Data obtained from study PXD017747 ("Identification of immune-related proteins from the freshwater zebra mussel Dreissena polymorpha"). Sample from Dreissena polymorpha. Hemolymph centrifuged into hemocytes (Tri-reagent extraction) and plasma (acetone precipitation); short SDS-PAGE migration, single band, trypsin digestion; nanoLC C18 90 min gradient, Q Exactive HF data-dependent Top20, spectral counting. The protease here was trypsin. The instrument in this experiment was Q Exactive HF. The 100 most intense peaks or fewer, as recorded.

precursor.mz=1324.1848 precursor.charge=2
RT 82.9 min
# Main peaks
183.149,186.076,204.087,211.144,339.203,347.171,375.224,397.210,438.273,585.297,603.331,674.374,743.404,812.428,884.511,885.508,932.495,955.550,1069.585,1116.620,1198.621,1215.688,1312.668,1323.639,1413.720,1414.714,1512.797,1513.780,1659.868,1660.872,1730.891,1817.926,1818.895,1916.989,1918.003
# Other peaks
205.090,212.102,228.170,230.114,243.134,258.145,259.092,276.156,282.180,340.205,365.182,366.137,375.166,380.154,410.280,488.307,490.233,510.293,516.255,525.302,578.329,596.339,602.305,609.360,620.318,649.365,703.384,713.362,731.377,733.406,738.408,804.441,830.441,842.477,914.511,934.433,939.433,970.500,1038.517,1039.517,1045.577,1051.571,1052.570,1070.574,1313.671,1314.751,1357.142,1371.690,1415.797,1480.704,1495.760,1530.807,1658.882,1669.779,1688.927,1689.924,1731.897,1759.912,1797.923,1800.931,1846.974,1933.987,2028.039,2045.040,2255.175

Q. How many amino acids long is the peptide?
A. Length: 25 residues.

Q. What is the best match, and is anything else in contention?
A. AGTYPIQVSAFVTNENAPIADIVEK (confident, 99%)

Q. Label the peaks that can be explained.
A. 276.156: y2 +EK | 375.224: y3 +V | 488.307: y4 +I | 603.331: y5 +D | 674.374: y6 +A | 884.511: y8 +PI | 955.550: y9 +A | 1069.585: y10 +N | 1198.621: y11 +E | 1312.668: y12 +N | 1413.720: y13 +T | 1512.797: y14 +V | 1659.868: y15 +F | 1730.891: y16 +A | 1817.926: y17 +S | 1916.989: y18 +V | 2255.175: y21 +PIQ | 230.114: b3 +AGT | 490.233: b5 +YP | 731.377: b7 +IQ | 830.441: b8 +V | 2045.040: b20 | 258.145: y2-H2O | 1051.571: y10-H2O | 1052.570: y10-NH3 | 1495.760: y14-NH3 | 1800.931: y17-NH3 | 1070.574: y20-H2O^2 | 212.102: b3-H2O | 375.166: b4-H2O | 585.297: b6-H2O | 713.362: b7-H2O | 812.428: b8-H2O | 970.500: b10-H2O | 2028.039: b20-NH3 | 183.149: int. PI-CO | 211.144: int. PI | 282.180: int. API | 339.203: int. PIQ | 397.210: int. PIAD | 438.273: int. PIQV | 510.293: int. PIADI | 525.302: int. PIQVS | 596.339: int. PIQVSA | 609.360: int. PIADIV | 340.205: int. PIQ M+1 | 885.508: y8 M+1 | 1313.671: y12 M+1 | 1414.714: y13 M+1 | 1660.872: y15 M+1 | 1731.897: y16 M+1 | 1918.003: y18 M+1